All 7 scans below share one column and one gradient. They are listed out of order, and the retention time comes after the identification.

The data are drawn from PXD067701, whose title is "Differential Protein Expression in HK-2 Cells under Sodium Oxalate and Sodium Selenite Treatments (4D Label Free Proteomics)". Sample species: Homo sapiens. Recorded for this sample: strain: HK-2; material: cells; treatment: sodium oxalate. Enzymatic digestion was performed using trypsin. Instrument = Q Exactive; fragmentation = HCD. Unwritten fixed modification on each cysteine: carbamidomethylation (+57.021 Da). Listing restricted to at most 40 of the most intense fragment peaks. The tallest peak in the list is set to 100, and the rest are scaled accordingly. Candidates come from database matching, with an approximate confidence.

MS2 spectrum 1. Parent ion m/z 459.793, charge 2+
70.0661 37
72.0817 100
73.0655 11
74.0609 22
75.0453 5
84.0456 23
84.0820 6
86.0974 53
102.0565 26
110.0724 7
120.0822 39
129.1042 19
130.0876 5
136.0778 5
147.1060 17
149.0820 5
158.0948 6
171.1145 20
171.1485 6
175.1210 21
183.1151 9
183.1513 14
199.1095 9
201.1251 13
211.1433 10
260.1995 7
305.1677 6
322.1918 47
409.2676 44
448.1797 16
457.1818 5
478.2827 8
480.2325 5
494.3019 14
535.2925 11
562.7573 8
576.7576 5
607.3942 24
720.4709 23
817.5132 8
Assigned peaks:
mz,ion
260.1995,y2+
494.3019,y4+
720.4709,y6+
409.2676,y7++
199.1095,b2+
129.1042,y1-H2O+
130.0876,y1-NH3+
74.0609,a1+
171.1145,a2+
70.0661,immonium P
84.0820,immonium K-NH3
86.0974,immonium L/I
120.0822,immonium F
What it could be:
1. TPLLSFLK: 98%
tR = 87.0 min

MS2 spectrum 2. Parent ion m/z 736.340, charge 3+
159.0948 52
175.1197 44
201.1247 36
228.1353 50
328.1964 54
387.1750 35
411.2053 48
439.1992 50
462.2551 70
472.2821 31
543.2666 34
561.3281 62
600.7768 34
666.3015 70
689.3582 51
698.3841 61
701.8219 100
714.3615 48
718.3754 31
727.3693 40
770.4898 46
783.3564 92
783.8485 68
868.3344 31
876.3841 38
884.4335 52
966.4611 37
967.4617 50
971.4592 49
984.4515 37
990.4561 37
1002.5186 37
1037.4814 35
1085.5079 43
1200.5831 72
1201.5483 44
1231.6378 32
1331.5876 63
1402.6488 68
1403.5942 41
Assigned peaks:
mz,ion
175.1197,y1+
462.2551,y3+
561.3281,y4+
698.3841,y5+
884.4335,y7+
971.4592,y8+
1085.5079,y9+
543.2666,y9++
600.7768,y10++
1331.5876,y11+
666.3015,y11++
1402.6488,y12+
701.8219,y12++
783.3564,y13++
228.1353,b3+
876.3841,b9+
439.1992,b6-NH3+
201.1247,internal VT
159.0948,immonium W
What it could be:
1. GGLGGNWYAMDNSGEHVTWR: 99%
tR = 58.1 min

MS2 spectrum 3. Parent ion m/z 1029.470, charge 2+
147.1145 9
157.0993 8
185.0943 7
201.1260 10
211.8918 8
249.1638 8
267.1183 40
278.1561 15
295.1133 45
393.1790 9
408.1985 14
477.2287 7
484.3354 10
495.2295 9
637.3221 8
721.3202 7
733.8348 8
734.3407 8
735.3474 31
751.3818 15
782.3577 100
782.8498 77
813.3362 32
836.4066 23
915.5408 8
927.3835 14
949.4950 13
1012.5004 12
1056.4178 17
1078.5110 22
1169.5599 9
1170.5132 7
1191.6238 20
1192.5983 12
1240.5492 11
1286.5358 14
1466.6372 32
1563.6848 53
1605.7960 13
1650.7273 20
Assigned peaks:
mz,ion
147.1145,y1+
278.1561,y2+
393.1790,y3+
813.3362,y6+
927.3835,y7+
1056.4178,y8+
1240.5492,y10+
1466.6372,y12+
733.8348,y12++
1563.6848,y13+
782.3577,y13++
1650.7273,y14+
295.1133,b2+
408.1985,b3+
495.2295,b4+
477.2287,b4-H2O+
267.1183,a2+
157.0993,internal SP-CO
185.0943,internal SP
201.1260,internal IS
637.3221,internal PPEALE
734.3407,y12++ isotope
What it could be:
1. MYISPPEALENPCYDMK: 99%
tR = 79.0 min

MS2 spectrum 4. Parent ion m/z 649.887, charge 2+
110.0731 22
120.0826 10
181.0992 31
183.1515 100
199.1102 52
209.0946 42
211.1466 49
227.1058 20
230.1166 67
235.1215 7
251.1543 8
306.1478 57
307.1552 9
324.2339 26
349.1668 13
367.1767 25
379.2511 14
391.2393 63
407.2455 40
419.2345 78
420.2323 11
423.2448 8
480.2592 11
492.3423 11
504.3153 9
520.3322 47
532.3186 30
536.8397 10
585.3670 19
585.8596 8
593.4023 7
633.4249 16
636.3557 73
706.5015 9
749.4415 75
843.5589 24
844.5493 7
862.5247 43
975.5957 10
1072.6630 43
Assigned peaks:
mz,ion
230.1166,y2+
367.1767,y3+
480.2592,y4+
636.3557,y6+
749.4415,y7+
862.5247,y8+
1072.6630,y10+
536.8397,y10++
585.3670,y11++
227.1058,b2+
349.1668,y3-H2O+
209.0946,b2-H2O+
306.1478,b3-H2O+
419.2345,b4-H2O+
532.3186,b5-H2O+
199.1102,a2+
183.1515,internal PL-CO
211.1466,internal PL
235.1215,internal HP
251.1543,internal LH
324.2339,internal PLL
407.2455,internal GVLH
110.0731,immonium H
What it could be:
1. EPPLLLGVLHPN: 99%
tR = 110.3 min

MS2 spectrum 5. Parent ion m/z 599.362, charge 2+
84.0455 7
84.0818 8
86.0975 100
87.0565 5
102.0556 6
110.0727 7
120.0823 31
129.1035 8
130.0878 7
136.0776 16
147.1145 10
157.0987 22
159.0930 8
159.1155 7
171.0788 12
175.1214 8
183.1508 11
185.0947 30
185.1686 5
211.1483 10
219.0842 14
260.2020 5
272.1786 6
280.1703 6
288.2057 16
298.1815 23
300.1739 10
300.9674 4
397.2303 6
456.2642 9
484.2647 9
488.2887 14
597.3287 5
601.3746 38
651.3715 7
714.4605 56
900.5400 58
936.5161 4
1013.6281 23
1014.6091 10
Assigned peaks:
mz,ion
175.1214,y1+
288.2057,y2+
488.2887,y4+
601.3746,y5+
714.4605,y6+
900.5400,y7+
1013.6281,y8+
185.0947,b2+
298.1815,b3+
484.2647,b4+
280.1703,b3-H2O+
157.0987,a2+
456.2642,a4+
183.1508,internal PL-CO
211.1483,internal PL
272.1786,internal LW-CO
300.1739,internal LW
397.2303,internal PLW
84.0455,immonium E-H2O
86.0975,immonium L/I
102.0556,immonium E
159.0930,immonium W
What it could be:
1. SPLWLLAELR: 99%
tR = 135.0 min

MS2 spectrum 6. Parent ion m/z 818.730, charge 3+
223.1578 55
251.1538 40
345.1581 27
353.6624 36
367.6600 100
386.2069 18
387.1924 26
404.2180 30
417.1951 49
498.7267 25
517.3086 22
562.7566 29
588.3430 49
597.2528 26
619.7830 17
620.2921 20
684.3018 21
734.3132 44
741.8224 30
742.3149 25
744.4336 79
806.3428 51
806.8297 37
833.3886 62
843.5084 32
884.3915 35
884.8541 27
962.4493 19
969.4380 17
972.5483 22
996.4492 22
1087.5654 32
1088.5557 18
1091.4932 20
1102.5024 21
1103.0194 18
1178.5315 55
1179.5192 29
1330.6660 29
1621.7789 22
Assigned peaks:
mz,ion
404.2180,y3+
517.3086,y4+
588.3430,y5+
744.4336,y7+
843.5084,y8+
972.5483,y9+
1330.6660,y12+
1621.7789,y14+
251.1538,b2+
597.2528,b5+
734.3132,b6+
367.6600,b6++
833.3886,b7+
417.1951,b7++
996.4492,b8+
498.7267,b8++
562.7566,b9++
619.7830,b10++
684.3018,b11++
741.8224,b12++
806.3428,b13++
884.3915,b15++
969.4380,b17++
386.2069,y3-H2O+
387.1924,y3-NH3+
223.1578,a2+
What it could be:
1. HIDCAHVYQNEN(+0.98)EVGVAIQEK: 99%
tR = 23.3 min

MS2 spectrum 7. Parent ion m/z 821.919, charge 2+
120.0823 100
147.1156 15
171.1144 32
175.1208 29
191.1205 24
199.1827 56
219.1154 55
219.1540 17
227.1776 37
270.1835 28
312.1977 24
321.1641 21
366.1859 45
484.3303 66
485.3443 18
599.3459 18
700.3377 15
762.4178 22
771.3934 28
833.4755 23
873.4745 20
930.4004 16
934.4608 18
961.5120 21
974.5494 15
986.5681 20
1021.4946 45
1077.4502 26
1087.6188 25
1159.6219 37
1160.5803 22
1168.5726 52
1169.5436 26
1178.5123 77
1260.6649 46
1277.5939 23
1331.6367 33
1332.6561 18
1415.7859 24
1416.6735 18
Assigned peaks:
mz,ion
175.1208,y1+
771.3934,y6+
934.4608,y7+
1021.4946,y8+
1168.5726,y9+
1331.6367,y10+
312.1977,b3+
171.1144,a2+
120.0823,immonium F
What it could be:
1. TPLYFSYSHLVCR: 99%
tR = 59.4 min